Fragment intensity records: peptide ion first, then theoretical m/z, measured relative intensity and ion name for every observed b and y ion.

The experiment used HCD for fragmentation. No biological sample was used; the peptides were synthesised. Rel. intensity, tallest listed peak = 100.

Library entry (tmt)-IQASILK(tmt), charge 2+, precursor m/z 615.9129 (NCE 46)
| 343.254 | 100 | (b1)
| 376.276 | 82 | (y1)
| 471.313 | 99 | (b2)
| 489.360 | 62 | (y2)
| 542.350 | 54 | (b3)
| 602.444 | 15 | (y3)
| 629.382 | 91 | (b4)
| 689.476 | 24 | (y4)
| 742.466 | 20 | (b5)
| 760.513 | 17 | (y5)
| 855.550 | 7 | (b6)
| 888.572 | 10 | (y6)

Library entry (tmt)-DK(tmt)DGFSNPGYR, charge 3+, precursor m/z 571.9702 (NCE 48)
| 175.119 | 100 | (y1)
| 246.632 | 2 | (y4²⁺)
| 338.182 | 10 | (y2)
| 345.197 | 47 | (b1)
| 351.731 | 6 | (b2²⁺)
| 395.204 | 10 | (y3)
| 409.245 | 74 | (b3²⁺)
| 437.755 | 35 | (b4²⁺)
| 492.257 | 60 | (y4)
| 511.290 | 21 | (b5²⁺)
| 554.806 | 22 | (b6²⁺)
| 606.299 | 10 | (y5)
| 611.827 | 38 | (b7²⁺)
| 660.353 | 14 | (b8²⁺)
| 685.357 | 5 | (y10²⁺)
| 688.864 | 1 | (b9²⁺)
| 693.331 | 11 | (y6)
| 770.396 | 2 | (b10²⁺)
| 817.482 | 3 | (b3)
| 840.400 | 4 | (y7)
| 874.503 | 3 | (b4)
| 897.421 | 43 | (y8)
| 1012.448 | 6 | (y9)
| 1222.647 | 2 | (b7)

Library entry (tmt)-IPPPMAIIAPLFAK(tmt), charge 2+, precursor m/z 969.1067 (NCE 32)
| 343.254 | 84 | (b1)
| 376.276 | 10 | (y1)
| 440.307 | 9 | (b2)
| 447.313 | 8 | (y2)
| 594.381 | 7 | (y3)
| 700.930 | 3 | (y11²⁺)
| 707.465 | 1 | (y4)
| 749.457 | 55 | (y12²⁺)
| 797.983 | 100 | (y13²⁺)
| 804.518 | 45 | (y5)
| 836.490 | 1 | (b6)
| 875.555 | 23 | (y6)
| 949.574 | 1 | (b7)
| 988.639 | 13 | (y7)
| 1101.723 | 5 | (y8)
| 1133.695 | 1 | (b9)
| 1172.760 | 3 | (y9)
| 1303.801 | 1 | (y10)
| 1400.854 | 9 | (y11)
| 1497.906 | 6 | (y12)
| 1594.959 | 21 | (y13)

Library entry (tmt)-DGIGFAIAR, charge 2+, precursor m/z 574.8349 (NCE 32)
| 175.119 | 68 | (y1)
| 246.156 | 7 | (y2)
| 345.197 | 34 | (b1)
| 359.240 | 4 | (y3)
| 374.229 | 2 | (y7²⁺)
| 402.219 | 12 | (b2)
| 430.277 | 4 | (y4)
| 515.303 | 19 | (b3)
| 572.324 | 32 | (b4)
| 577.346 | 5 | (y5)
| 634.367 | 24 | (y6)
| 719.393 | 43 | (b5)
| 747.451 | 6 | (y7)
| 790.430 | 100 | (b6)
| 804.473 | 66 | (y8)
| 903.514 | 41 | (b7)
| 974.551 | 30 | (b8)

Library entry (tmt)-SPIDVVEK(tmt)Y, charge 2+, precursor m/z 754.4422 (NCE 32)
| 317.202 | 100 | (b1)
| 414.255 | 2 | (b2)
| 527.339 | 11 | (b3)
| 539.339 | 35 | (y2)
| 596.345 | 4 | (y8²⁺)
| 642.366 | 75 | (b4)
| 663.905 | 27 | (b8²⁺)
| 668.382 | 27 | (y3)
| 741.434 | 19 | (b5)
| 767.450 | 22 | (y4)
| 840.503 | 13 | (b6)
| 866.518 | 35 | (y5)
| 969.545 | 12 | (b7)
| 981.545 | 15 | (y6)
| 1094.630 | 4 | (y7)
| 1191.682 | 42 | (y8)

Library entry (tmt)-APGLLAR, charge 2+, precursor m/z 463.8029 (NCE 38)
| 175.119 | 100 | (y1)
| 246.156 | 8 | (y2)
| 301.207 | 78 | (b1)
| 313.703 | 6 | (y6²⁺)
| 359.240 | 5 | (y3)
| 455.282 | 29 | (b3)
| 472.324 | 3 | (y4)
| 529.346 | 7 | (y5)
| 568.366 | 84 | (b4)
| 626.398 | 75 | (y6)
| 681.450 | 38 | (b5)
| 752.487 | 16 | (b6)

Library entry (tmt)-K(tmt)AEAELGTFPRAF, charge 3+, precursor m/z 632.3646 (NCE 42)
| 166.086 | 15 | (y1)
| 294.218 | 19 | (b1²⁺)
| 329.736 | 15 | (b2²⁺)
| 393.224 | 4 | (y3)
| 394.258 | 73 | (b3²⁺)
| 429.776 | 31 | (b4²⁺)
| 490.277 | 31 | (y4)
| 494.297 | 100 | (b5²⁺)
| 550.839 | 29 | (b6²⁺)
| 579.350 | 59 | (b7²⁺)
| 587.428 | 9 | (b1)
| 629.874 | 21 | (b8²⁺)
| 637.346 | 10 | (y5)
| 658.465 | 2 | (b2)
| 703.408 | 4 | (b9²⁺)
| 738.393 | 6 | (y6)
| 787.508 | 8 | (b3)
| 795.415 | 23 | (y7)
| 858.545 | 4 | (b4)
| 908.499 | 17 | (y8)
| 987.588 | 7 | (b5)
| 1037.542 | 6 | (y9)
| 1100.672 | 2 | (b6)
| 1108.579 | 11 | (y10)
| 1157.693 | 3 | (b7)
| 1237.621 | 4 | (y11)
| 1308.658 | 7 | (y12)